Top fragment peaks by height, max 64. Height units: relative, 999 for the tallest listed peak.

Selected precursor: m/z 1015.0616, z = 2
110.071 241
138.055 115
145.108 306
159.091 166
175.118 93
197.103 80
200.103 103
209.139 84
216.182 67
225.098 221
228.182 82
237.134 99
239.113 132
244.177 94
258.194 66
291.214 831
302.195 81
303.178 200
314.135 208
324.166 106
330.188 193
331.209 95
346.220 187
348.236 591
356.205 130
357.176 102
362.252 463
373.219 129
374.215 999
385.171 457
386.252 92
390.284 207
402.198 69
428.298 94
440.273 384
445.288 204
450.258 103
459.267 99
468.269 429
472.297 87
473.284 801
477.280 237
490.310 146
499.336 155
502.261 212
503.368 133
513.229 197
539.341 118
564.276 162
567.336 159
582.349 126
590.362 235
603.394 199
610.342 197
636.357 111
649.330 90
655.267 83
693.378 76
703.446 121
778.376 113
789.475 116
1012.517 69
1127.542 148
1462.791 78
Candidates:
1) [iTRAQ4plex]-GTAVHTTAEDLWIQAK[iTRAQ4plex] - 0.90
Mods: an iTRAQ 4-plex tag on the N-terminus and an iTRAQ 4-plex tag on K16
Chemical formula: C85[13C]6H145N23[15N]2O27
Precursor error: +10.0 ppm
Intensity explained: 50%
Cleavages seen: 11 of 15
Protein match: Phospholipase B1, membrane-associated (Plb1, Q3TTY0)
Residues: 138-153
Protein's organism: Mus musculus
Order not fixed by the main ion series: G1-T2, T6-E9
Assigned peaks:
291.214,y1
362.252,y2
490.310,y3
603.394,y4
789.475,y5
303.178,b2
374.215,b3
473.284,b4
610.342,b5
1012.517,b9
1127.542,b10
564.276,b10²⁺
472.297,y3-H2O
356.205,b3-H2O
693.378,b6-H2O
346.220,a3
445.288,a4
582.349,a5
200.103,int. QA
209.139,int. VH-CO
237.134,int. VH
239.113,int. HT
110.071,immonium H
159.091,immonium W
145.108,whole tag
Probably co-isolated: [iTRAQ4plex]-VSHVSTGGGASLELLEGK[iTRAQ4plex], 2+, precursor 1015.06. Ions: b2 331.209, y2 348.236, b3 468.269, y3 477.280, b4 567.336, y4 590.362, y5 703.446, y14 1462.791

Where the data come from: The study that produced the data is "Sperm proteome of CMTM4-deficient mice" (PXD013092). Taxon: Mus musculus. Sample conditions: material: sperm; itraq mix: Cmtm4 knockout and wild type. Digestion protease: trypsin. Analysis was carried out on Q Exactive.